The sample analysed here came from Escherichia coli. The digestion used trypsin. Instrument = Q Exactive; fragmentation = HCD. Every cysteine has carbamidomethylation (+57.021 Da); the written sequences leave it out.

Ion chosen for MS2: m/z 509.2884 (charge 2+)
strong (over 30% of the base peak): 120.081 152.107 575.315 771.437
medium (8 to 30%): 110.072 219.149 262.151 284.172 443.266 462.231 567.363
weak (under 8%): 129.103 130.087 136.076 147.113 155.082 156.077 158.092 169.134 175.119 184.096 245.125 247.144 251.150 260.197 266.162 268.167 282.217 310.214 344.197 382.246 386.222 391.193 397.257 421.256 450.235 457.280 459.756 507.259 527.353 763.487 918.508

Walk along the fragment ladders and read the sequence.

The precursor at m/z 509.2884, charge 2+, has a neutral mass of 1016.562 Da.

Reading the y ions from the C-terminus, with water plus a proton (19.018) as the start:
y1 175.119: +156.101 = R
y2 262.151: +87.032 = S
y3 391.193: +129.042 = E
y4 462.231: +71.038 = A
y5 575.315: +113.084 = L/I
y? 771.437: +196.122 = tentatively P + V, order unknown
y? 918.508: +147.071 = F
The whole peptide (MH+) lies 99.06 above the last y ion, matching V

b ions in order from the N-terminus, measured from a proton (1.007):
b2 247.144: +246.137 = tentatively F + V, order unknown
b? 443.266: +196.122 = tentatively P + V, order unknown

These singly charged ions give only part of the sequence: VF{196.122}LAESR. Read L as L or I.

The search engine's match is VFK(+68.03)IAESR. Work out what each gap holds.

196.122: K(+68.03), 196.121 by calculation
Calculated mass 1016.565 Da; observed 1016.562 Da.

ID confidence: 99%
Fragment ions:
y5 575.315
imm(F) 120.081
y6 771.437
y4 462.231
a2 219.149
y2 262.151
b3 443.266
int(K(+68.03)I-CO) 282.217
int(FK(+68.03)) 344.197
y1 175.119
y7 918.508
y6²⁺ 386.222
y1-NH3 158.092
b2 247.144
y2-NH3 245.125
int(K(+68.03)I) 310.214
y7²⁺ 459.756
y3 391.193
int(FK(+68.03)I) 457.280